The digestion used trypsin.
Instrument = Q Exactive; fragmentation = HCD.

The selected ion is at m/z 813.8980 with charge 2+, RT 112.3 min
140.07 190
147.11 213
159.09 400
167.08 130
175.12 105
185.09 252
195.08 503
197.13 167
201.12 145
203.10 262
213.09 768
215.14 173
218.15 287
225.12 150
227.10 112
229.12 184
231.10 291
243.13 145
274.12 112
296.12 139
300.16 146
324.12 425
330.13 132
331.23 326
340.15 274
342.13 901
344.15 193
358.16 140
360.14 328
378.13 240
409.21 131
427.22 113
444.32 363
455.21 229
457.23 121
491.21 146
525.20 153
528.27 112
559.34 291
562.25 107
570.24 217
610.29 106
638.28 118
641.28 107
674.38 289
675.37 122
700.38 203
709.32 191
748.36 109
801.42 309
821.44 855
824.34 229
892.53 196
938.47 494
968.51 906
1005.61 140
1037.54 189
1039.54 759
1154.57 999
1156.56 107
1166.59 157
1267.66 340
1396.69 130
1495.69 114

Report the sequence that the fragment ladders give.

From precursor m/z 813.8980 and charge 2+, the neutral mass comes to 1625.781 Da.

For the y series, read from the C-terminus and start from water plus a proton (19.018):
y1 147.11: +128.09 = K
y2 218.15: +71.04 = A
y3 331.23: +113.08 = L/I
y4 444.32: +113.09 = L/I
y5 559.34: +115.02 = D
y7 821.44: +262.10 = a gap consistent with D + F, or M + M
y8 968.51: +147.07 = F
y9 1039.54: +71.03 = A
y10 1154.57: +115.03 = D
y11 1267.66: +113.09 = L/I
y12 1396.69: +129.03 = E
What is left from the last y ion to MH+: 230.10 = a gap consistent with E + T, or M + V

b series, N-terminal end first, starting from the mass of a proton (1.007):
b2 231.10: +230.09 = a gap consistent with E + T, or M + V
b3 360.14: +129.04 = E

What the steps support is <gap 230.09>ELDAF<gap 262.10>DLLAK; they leave the rest open. L = Leu or Ile.

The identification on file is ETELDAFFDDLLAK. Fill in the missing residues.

230.09 = ET (calculated 230.090)
262.10 = FD (calculated 262.095)
Peptide mass: 1625.782 Da (calculated).

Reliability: high
Peak labels:
m/z 147.11: y1+ +K
m/z 218.15: y2+ +A
m/z 331.23: y3+ +L
m/z 444.32: y4+ +L
m/z 559.34: y5+ +D
m/z 821.44: y7+ +FD
m/z 968.51: y8+ +F
m/z 1039.54: y9+ +A
m/z 1154.57: y10+ +D
m/z 1267.66: y11+ +L
m/z 1396.69: y12+ +E
m/z 231.10: b2+ +ET
m/z 360.14: b3+ +E
m/z 201.12: y2-NH3+
m/z 213.09: b2-H2O+
m/z 342.13: b3-H2O+
m/z 455.21: b4-H2O+
m/z 570.24: b5-H2O+
m/z 641.28: b6-H2O+
m/z 203.10: a2+
m/z 215.14: internal-EL-CO
m/z 225.12: internal-EL-H2O
m/z 229.12: internal-LD
m/z 243.13: internal-EL
m/z 300.16: internal-LDA
m/z 340.15: internal-ELD-H2O
m/z 344.15: internal-DDL
m/z 358.16: internal-ELD
m/z 378.13: internal-FDD
m/z 457.23: internal-DDLL
m/z 491.21: internal-FDDL
m/z 525.20: internal-FFDD